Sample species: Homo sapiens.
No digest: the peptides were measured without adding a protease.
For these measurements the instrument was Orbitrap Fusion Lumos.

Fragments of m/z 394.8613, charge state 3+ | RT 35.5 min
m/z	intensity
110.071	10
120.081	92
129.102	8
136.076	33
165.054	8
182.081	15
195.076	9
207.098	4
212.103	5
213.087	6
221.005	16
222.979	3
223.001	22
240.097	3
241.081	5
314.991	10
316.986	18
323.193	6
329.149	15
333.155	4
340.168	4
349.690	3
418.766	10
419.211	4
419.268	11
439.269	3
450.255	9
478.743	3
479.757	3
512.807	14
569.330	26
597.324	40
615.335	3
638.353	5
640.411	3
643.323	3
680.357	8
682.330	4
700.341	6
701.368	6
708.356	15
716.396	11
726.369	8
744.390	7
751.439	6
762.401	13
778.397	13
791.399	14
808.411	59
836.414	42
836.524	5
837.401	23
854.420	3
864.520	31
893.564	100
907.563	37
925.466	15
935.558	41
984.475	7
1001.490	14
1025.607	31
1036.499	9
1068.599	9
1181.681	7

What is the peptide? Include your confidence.
QEFVRGHFY
Chance of being right: 99%

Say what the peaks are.
110.071 [imm(H)] | 120.081 [imm(F)] | 136.076 [imm(Y)] | 182.081 [y1] | 240.097 [b2-H2O] | 241.081 [b2-NH3] | 329.149 [y2] | 340.168 [y5++] | 450.255 [int(VRGH)] | 643.323 [b5-NH3] | 700.341 [b6-NH3] | 778.397 [y6] | 836.414 [b7-H2O] | 837.401 [b7-NH3] | 854.420 [b7] | 925.466 [y7] | 984.475 [b8-NH3] | 1001.490 [b8] | 1036.499 [y8-H2O]

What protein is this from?
Glycogen [starch] synthase, muscle (GYS1, P13807), residues 305 to 313.

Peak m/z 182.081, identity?
Assignment for m/z 182.081: y1, i.e. the last residue (Y), charge 1+.

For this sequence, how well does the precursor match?
Compared with the calculated m/z (394.8612), the error amounts to +0.2 ppm.

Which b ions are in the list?
b7 and b8.